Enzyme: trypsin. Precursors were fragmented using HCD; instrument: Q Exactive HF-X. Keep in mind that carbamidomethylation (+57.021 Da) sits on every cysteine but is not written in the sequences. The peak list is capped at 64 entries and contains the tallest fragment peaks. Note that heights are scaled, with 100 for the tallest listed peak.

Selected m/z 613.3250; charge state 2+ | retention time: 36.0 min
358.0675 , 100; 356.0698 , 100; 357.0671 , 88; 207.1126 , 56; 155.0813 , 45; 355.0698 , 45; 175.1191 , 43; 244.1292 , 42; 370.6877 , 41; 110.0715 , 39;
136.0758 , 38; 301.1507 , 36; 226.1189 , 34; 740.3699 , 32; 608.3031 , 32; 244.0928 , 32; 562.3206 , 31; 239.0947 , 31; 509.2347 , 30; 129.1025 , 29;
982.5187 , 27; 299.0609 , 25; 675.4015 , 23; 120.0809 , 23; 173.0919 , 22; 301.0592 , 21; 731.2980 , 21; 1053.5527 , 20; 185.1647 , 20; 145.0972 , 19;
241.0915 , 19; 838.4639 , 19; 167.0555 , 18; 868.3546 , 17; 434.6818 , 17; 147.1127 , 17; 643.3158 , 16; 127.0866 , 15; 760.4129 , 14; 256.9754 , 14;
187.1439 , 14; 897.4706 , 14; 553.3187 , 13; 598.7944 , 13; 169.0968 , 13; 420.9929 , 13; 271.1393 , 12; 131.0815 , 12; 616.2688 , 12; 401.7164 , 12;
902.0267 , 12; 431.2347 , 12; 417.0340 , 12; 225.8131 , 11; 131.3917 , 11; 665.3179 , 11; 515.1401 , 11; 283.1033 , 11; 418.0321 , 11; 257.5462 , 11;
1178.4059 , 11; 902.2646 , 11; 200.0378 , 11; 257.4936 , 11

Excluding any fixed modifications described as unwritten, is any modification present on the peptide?
No.

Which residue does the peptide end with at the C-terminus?
The residue is lysine (K).

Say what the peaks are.
147.1127 (y1), 562.3206 (y6), 675.4015 (y7), 838.4639 (y8), 982.5187 (y10), 1053.5527 (y11), 173.0919 (b2), 244.1292 (b3), 301.1507 (b4), 129.1025 (y1-H2O), 155.0813 (b2-H2O), 226.1189 (b3-H2O), 145.0972 (a2), 136.0758 (Y immonium)

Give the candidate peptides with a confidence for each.
1. ATAGSYIASGTVK (0.99)

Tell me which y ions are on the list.
y1, y6, y7, y8, y10 and y11.

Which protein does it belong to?
Proteasome subunit beta (A0A0F7SRC5), residues 83 to 95.